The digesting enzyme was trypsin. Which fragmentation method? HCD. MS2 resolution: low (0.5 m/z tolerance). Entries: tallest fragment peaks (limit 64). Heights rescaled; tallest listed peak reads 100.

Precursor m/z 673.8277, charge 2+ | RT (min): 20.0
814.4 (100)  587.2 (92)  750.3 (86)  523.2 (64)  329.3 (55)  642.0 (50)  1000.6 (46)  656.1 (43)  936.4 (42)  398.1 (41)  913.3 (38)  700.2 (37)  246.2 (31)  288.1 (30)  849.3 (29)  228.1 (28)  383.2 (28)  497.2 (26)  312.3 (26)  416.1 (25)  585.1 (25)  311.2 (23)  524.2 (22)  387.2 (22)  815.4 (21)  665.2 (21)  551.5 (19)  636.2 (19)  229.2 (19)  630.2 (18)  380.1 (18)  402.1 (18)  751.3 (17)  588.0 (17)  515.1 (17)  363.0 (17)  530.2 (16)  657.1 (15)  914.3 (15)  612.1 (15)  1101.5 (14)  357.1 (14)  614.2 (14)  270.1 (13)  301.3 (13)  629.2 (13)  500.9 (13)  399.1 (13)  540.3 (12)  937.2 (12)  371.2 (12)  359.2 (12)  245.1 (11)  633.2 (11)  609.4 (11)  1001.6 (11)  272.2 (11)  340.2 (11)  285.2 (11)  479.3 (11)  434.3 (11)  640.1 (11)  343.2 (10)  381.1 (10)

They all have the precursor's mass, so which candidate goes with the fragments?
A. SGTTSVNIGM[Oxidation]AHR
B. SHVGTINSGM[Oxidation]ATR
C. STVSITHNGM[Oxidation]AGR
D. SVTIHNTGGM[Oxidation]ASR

A, namely SGTTSVNIGM[Oxidation]AHR. Series b and y, matched ions: 14 for A, 7 for B, 7 for C and 5 for D.

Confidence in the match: 99%
Peak identities:
814.4,y7+
587.2,y5+
1000.6,y9+
913.3,y8+
700.2,y6+
246.2,b3+
228.1,b3-H2O+
383.2,y3+
312.3,y2+
416.1,b5-H2O+
815.4,y7+ isotope
551.5,y10++
630.2,b7-NH3+ or y12++
588.0,y5+ isotope
515.1,b6-H2O+
530.2,y4+
914.3,y8+ isotope
1101.5,y10+
629.2,b7-H2O+
500.9,y9++
1001.6,y9+ isotope
434.3,b5+